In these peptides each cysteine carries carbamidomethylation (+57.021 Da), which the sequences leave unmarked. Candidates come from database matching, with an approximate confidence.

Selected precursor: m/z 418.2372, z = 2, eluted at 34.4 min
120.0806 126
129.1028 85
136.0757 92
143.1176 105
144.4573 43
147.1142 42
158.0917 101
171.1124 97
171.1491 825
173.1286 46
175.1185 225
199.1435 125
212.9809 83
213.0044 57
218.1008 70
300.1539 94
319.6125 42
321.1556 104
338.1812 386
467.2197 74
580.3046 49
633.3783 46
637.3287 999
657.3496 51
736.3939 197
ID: VVGLEYR [very strong, 99%]
Elemental formula: C38H62N10O11; Calculated monoisotopic mass: 834.4600 Da; Mass error: -0.1 ppm; Matched intensity: 83%; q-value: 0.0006; Observed mass: 834.460 Da
Assignments:
y1	175.12
y2	338.18
y3	467.22
y4	580.30
y5	637.33
y6	736.39
b2	199.14
y1-NH3	158.09
y2-NH3	321.16
a2	171.15
internal GL-CO	143.12
internal GL	171.11
internal GLE	300.15
Y immonium	136.08

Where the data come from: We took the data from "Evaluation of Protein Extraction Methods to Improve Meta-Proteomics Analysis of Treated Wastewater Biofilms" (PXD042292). Proteolysis was carried out with trypsin. The mass spectrometer used for acquisition was Q Exactive HF.